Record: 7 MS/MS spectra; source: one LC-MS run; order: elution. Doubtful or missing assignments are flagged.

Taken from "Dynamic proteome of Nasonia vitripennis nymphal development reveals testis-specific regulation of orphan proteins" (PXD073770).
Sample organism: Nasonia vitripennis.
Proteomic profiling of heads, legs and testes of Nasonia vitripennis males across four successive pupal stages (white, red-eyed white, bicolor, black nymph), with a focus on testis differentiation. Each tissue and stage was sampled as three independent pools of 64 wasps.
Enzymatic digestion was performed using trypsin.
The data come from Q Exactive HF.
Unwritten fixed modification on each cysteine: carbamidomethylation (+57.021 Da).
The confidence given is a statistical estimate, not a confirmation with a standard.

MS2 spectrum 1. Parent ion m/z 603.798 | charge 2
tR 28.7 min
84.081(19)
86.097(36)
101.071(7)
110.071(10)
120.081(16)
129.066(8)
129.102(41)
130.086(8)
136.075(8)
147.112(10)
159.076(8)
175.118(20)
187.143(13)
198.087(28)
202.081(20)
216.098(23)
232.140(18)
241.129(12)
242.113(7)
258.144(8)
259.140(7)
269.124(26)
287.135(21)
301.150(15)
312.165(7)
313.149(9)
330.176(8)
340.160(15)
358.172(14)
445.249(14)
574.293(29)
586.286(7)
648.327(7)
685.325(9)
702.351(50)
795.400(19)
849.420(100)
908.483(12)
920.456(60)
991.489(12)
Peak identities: 101.071 = a2; 120.081 = imm. F; 129.066 = b2; 159.076 = internal-SA; 175.118 = y1; 198.087 = b3-H2O; 216.098 = b3; 232.140 = y2; 259.140 = a4; 269.124 = b4-H2O; 287.135 = b4; 330.176 = a5; 340.160 = b5-H2O; 358.172 = b5; 445.249 = y4; 574.293 = y5; 685.325 = y6-NH3; 702.351 = y6; 849.420 = y7; 920.456 = y8; 991.489 = y9
Possible peptides:
#1 AGSAAFQENVGR: 99%

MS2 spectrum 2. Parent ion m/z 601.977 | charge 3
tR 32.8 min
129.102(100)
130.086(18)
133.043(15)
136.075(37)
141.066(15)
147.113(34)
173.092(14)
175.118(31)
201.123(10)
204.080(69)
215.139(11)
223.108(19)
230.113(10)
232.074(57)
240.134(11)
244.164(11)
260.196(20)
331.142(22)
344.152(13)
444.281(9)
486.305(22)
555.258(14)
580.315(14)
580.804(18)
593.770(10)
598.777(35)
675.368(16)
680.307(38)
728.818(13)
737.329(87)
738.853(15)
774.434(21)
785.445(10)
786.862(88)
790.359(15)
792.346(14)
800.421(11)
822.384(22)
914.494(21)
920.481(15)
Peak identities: 129.102 = y1-H2O; 130.086 = y1-NH3; 147.113 = y1; 173.092 = a2; 260.196 = y2; 580.315 = y10-NH3++; 920.481 = y8
Possible peptides:
#1 AEKSPDQKDAIMETIK: 60%

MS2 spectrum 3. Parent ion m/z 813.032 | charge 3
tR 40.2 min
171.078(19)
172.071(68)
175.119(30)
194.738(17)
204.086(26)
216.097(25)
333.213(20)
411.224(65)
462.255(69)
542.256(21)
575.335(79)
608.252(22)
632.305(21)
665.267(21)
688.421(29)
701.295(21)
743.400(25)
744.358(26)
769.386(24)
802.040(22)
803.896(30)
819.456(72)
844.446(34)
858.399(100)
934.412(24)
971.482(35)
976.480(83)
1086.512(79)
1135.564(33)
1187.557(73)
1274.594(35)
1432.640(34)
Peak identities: 172.071 = b2; 216.097 = internal-NT; 411.224 = y3; 542.256 = y4; 744.358 = y6; 858.399 = y7; 971.482 = y8; 1086.512 = y9; 1187.557 = y10; 1274.594 = y11; 1432.640 = y13
Possible peptides:
#1 NGSSSANTNTAGTSTDINTTMYTK: 90%

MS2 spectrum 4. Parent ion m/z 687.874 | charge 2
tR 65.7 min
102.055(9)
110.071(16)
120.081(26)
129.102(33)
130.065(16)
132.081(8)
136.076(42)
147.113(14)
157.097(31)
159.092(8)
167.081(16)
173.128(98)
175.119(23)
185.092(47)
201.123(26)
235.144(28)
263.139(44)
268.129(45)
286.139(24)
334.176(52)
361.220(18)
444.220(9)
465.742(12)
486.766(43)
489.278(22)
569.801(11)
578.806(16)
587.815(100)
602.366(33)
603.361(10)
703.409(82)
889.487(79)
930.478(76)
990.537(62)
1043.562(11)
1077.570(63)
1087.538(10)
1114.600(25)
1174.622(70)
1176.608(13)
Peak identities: 157.097 = internal-PS-CO; 159.092 = imm. W; 167.081 = internal-PS-H2O; 173.128 = a2; 175.119 = y1; 185.092 = internal-PS; 201.123 = b2; 268.129 = internal-PST-H2O; 286.139 = internal-PST; 361.220 = y3; 486.766 = y8-H2O++; 489.278 = y4; 578.806 = y10-H2O++; 587.815 = y10++; 602.366 = y5; 703.409 = y6; 889.487 = y7; 990.537 = y8; 1077.570 = y9; 1174.622 = y10
Possible peptides:
#1 SLPSTWTLQSVR: 99%
Probable co-eluting peptide: VYALPEDITEVK (2+), giving 147.113 = y1; 263.139 = b2; 334.176 = b3; 930.478 = y8; 1043.562 = y9; 1114.600 = y10

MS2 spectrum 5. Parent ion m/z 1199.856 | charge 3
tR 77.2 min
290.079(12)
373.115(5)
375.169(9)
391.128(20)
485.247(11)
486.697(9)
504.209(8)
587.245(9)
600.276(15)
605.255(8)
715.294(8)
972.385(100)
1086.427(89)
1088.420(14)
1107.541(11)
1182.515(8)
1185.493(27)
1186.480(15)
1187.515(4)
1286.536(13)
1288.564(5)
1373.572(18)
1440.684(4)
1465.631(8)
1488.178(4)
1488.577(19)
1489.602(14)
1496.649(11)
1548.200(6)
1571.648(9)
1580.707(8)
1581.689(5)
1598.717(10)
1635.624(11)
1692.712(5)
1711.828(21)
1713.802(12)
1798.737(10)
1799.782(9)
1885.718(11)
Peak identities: 290.079 = internal-CE; 373.115 = internal-PCD; 375.169 = b3; 391.128 = internal-CET; 485.247 = y3; 486.697 = y7++; 504.209 = b4; 587.245 = b5-H2O; 600.276 = y4; 605.255 = b5; 715.294 = y5; 972.385 = y7; 1086.427 = y8; 1185.493 = y9; 1286.536 = y10; 1373.572 = y11; 1488.577 = y12; 1496.649 = y26++; 1580.707 = b15-H2O; 1598.717 = b15; 1635.624 = y13; 1711.828 = b16; 1885.718 = y15
Possible peptides:
#1 TICETPGCIHAASSILSYM[Oxidation]DSTVNPCDDFYR via the M+1 peak: 90%

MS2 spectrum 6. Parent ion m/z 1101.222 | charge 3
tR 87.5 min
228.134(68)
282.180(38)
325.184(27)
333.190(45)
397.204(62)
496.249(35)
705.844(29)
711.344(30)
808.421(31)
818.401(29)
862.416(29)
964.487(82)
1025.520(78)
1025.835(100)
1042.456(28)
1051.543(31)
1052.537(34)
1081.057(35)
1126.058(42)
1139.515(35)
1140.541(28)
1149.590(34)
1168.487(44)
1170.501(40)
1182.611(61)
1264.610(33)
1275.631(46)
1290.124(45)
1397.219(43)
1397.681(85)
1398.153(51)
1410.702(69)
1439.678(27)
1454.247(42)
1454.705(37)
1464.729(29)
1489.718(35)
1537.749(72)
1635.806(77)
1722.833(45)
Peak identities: 228.134 = b2; 282.180 = internal-LPA; 325.184 = b3; 333.190 = y2; 397.204 = internal-PAID; 496.249 = y3; 705.844 = y11++; 711.344 = internal-PAIDQW; 808.421 = y6; 818.401 = y13++; 1051.543 = b9; 1052.537 = b9 13C; 1126.058 = y19++; 1182.611 = y20++; 1264.610 = b11-NH3; 1275.631 = y21++; 1410.702 = y11; 1537.749 = y26++; 1635.806 = y13; 1722.833 = y14
Possible peptides:
#1 NLPAIDQWLTENLASPQPFDKDALQYWK: 90%

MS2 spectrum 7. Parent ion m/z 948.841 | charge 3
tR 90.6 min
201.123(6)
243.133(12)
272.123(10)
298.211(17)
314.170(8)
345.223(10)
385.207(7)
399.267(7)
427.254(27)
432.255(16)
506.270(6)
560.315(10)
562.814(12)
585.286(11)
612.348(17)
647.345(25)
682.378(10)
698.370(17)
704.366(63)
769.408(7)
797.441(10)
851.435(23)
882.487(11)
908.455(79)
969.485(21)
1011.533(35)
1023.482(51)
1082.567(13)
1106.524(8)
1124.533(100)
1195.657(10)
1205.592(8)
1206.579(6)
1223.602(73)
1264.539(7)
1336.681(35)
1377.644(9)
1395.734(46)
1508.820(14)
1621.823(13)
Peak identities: 201.123 = internal-SI; 243.133 = internal-LE; 272.123 = internal-VGD; 298.211 = b3; 314.170 = internal-ALE; 345.223 = y3; 385.207 = internal-IVGD; 427.254 = b4; 432.255 = y4; 560.315 = y5; 585.286 = internal-PSASIE; 647.345 = y6; 682.378 = b7; 704.366 = y7; 769.408 = b8; 851.435 = y8; 882.487 = b9; 908.455 = y9; 1011.533 = b10; 1023.482 = y10; 1106.524 = y11-H2O; 1124.533 = y11; 1205.592 = y12-H2O; 1206.579 = y12-NH3; 1223.602 = y12; 1336.681 = y13; 1395.734 = b14; 1508.820 = b15; 1621.823 = y16
Possible peptides:
#1 IALEPSASIEIVGDIIVTDGFGSQSGIR: 99%